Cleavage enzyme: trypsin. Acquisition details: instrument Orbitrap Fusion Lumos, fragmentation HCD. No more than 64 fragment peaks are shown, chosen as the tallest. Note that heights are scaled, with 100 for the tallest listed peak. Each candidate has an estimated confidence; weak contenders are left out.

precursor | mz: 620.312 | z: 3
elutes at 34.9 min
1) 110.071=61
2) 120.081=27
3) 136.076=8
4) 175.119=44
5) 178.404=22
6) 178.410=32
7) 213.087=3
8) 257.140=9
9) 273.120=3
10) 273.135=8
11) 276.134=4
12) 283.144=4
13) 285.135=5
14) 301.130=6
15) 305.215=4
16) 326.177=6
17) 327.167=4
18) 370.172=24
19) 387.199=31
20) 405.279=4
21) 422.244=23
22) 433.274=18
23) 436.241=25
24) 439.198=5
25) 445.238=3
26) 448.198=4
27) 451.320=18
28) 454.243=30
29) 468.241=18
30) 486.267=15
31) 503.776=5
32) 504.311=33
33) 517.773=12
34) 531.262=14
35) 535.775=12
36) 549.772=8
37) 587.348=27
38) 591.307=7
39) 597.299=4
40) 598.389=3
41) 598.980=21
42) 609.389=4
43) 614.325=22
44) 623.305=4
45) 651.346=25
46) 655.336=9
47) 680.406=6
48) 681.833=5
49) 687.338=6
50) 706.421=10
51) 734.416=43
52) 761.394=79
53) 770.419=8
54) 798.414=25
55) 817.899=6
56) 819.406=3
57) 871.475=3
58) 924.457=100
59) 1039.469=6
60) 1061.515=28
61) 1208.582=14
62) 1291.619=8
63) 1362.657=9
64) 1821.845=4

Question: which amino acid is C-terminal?
Arginine, R.

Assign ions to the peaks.
175.119 y1 +R | 387.199 y3 +PD | 486.267 y4 +V | 614.325 y5 +Q | 761.394 y6 +F | 924.457 y7 +Y | 1061.515 y8 +H | 531.262 y8²⁺ | 1208.582 y9 +F | 433.274 b1 +[+304.2071]-Q | 504.311 b2 +A | 651.346 b3 +M[+15.9949] | 798.414 b4 +F | 468.241 b5²⁺ +H | 549.772 b6²⁺ +Y | 623.305 b7²⁺ +F | 687.338 b8²⁺ +Q | 273.120 y2-NH3 | 370.172 y3-NH3 | 597.299 y5-NH3 | 1291.619 y10-CH4SO | 1362.657 y11-CH4SO | 587.348 b3-CH4SO | 734.416 b4-CH4SO | 871.475 b5-CH4SO | 405.279 a1 | 770.419 a4 | 598.980 precursor-CH4SO³⁺ | 213.087 internal-PD | 257.140 internal-FH-CO | 273.135 internal-HY-CO | 276.134 internal-FQ | 285.135 internal-FH | 301.130 internal-HY | 439.198 internal-YFQ | 448.198 internal-FHY | 110.071 Imm-H | 120.081 Imm-F | 136.076 Imm-Y | 305.215 cleaved tag

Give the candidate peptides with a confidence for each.
[+304.2071]-QAM[+15.9949]FHYFQVPDR (firm, 99%)

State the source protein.
N-acetyl-D-glucosamine kinase (NAGK, Q9UJ70), residues 186 to 197.

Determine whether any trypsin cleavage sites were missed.
Missed sites: 0.

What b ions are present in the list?
b1, b2, b3, b4, b5, b6, b7 and b8.